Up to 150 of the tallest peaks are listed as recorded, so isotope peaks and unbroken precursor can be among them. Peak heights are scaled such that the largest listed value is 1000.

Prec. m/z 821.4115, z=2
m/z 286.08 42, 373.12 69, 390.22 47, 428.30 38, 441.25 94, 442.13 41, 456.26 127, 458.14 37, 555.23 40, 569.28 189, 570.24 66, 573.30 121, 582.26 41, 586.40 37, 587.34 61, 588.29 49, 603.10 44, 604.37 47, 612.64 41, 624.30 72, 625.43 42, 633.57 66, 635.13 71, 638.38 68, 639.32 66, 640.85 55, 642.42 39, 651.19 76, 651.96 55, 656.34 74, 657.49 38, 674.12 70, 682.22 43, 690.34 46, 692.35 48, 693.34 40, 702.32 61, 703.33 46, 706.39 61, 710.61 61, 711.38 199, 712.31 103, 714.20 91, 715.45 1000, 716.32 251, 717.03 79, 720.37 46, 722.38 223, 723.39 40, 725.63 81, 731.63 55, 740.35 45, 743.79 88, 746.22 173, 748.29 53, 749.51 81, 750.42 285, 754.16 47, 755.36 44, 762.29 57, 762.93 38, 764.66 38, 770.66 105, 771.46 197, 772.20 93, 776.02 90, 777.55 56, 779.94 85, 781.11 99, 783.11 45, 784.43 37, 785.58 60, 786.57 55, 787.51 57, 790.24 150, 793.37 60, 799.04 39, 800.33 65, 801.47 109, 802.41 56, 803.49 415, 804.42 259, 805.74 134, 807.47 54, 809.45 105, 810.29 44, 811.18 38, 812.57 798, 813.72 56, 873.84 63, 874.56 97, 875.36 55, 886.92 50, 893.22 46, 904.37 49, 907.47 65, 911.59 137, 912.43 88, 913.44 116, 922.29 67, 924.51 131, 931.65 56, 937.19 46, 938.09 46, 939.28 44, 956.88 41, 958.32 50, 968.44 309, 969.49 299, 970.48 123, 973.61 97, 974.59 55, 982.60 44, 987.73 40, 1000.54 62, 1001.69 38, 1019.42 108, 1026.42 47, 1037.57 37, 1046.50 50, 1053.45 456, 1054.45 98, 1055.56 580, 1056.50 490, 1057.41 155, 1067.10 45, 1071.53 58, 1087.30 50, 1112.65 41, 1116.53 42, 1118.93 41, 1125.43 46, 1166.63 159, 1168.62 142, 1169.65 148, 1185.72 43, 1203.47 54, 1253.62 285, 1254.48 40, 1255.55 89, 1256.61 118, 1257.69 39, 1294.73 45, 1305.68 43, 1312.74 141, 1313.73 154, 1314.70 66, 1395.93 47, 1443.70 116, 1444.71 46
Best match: TPMGSLSGSLSSFAATK (0.99)
Modified residues: none
Elemental formula: C70H116N18O25S
Calculated monoisotopic mass: 1640.8080 Da
Cleavages seen: 10 of 16
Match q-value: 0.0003
Protein: Acetyl-CoA C-acetyltransferase (KP509_21G051500, A0A8T2SBC1)
Residues the ladder does not order: T1-P2, S9-L10, S12-F13, A14-K17
Annotated peaks:
mz,ion
812.57,parent-H2O 2+
1055.56,y11
1056.50,y11 isotope
968.44,y10
722.38,y15 2+
711.38,y7
569.28,b6-H2O
1168.62,y12
1312.74,y14
911.59,y9
456.26,b5-H2O or y9 2+
1443.70,y15
913.44,b10-H2O
712.31,y7 isotope
1255.55,y13
912.43,y9 isotope
656.34,b7-H2O
624.30,y6
570.24,b6-H2O isotope
800.33,b9-H2O
1000.54,b11-H2O
587.34,b6
807.47,y8-NH3
390.22,y4
1444.71,y15 isotope
1294.73,y14-H2O
1305.68,b14-H2O
657.49,b7-H2O isotope
1001.69,b11-H2O isotope
1037.57,y11-H2O

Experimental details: The sample originates from Ceratopteris richardii. Experimental condition: run type: fraction series; material: frond extract; extract: native extract, size exclusion chromatography. The digestion used trypsin. The mass spectrometer used for acquisition was Orbitrap Fusion. Low-resolution MS/MS; allow 0.5 m/z on fragment masses.